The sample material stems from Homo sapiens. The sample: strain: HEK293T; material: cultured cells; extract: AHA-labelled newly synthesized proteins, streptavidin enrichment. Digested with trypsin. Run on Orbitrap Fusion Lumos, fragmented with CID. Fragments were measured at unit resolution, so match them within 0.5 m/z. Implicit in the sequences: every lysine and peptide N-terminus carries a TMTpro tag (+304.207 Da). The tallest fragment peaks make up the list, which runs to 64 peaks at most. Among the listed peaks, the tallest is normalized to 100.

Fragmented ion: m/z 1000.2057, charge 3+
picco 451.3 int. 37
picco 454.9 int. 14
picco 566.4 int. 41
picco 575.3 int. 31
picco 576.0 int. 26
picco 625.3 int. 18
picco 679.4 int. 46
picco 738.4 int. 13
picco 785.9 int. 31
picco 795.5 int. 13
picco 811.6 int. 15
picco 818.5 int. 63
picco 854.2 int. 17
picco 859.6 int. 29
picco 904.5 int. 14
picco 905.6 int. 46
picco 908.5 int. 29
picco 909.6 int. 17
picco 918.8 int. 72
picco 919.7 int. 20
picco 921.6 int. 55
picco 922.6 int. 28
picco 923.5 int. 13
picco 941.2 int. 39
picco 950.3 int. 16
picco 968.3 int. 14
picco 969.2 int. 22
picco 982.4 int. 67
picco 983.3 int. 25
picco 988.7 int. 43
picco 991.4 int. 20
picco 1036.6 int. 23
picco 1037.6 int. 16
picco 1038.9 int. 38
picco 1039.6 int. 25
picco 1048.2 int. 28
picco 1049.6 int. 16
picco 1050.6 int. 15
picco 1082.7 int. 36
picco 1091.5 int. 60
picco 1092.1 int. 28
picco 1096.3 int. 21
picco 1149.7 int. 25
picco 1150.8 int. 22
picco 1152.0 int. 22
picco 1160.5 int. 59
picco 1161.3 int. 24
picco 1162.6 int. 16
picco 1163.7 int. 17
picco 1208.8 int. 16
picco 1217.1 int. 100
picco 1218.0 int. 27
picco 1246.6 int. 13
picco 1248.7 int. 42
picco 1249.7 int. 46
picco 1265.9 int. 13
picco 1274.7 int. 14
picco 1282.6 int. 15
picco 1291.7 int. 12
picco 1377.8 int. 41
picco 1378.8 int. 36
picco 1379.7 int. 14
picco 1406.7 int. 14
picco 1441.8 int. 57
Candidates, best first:
1. AAQYGLQLVESQN[Deamidated]ELQNQLDK, 40%
2. AAQYGLQLVESQNELQNQ[Deamidated]LDK, 15%
3. AAQYGLQ[Deamidated]LVESQNELQNQLDK, 10%
4. AAQYGLQLVESQ[Deamidated]NELQNQLDK, 10%
Too few site-determining ions to place the modification firmly.
Ions assigned, taking the likeliest candidate: 451.3 y1 | 566.4 y2 | 575.3 b3 | 679.4 y3 | 738.4 b4 | 795.5 b5 | 811.6 y11(2+) | 904.5 y5-17 | 908.5 b6 | 909.6 b6 isotope | 918.8 b14(2+) | 921.6 y5 | 922.6 y5 isotope | 982.4 y14(2+) | 1036.6 b7 | 1037.6 b7 isotope | 1039.6 b16(2+) | 1049.6 y6 | 1149.7 b8 | 1150.8 b8 isotope | 1160.5 b18(2+) | 1162.6 y7 | 1217.1 b19(2+) | 1248.7 b9 | 1274.7 b20(2+) or y8-17 | 1291.7 y8 | 1377.8 b10 | 1378.8 b10 isotope | 1406.7 y9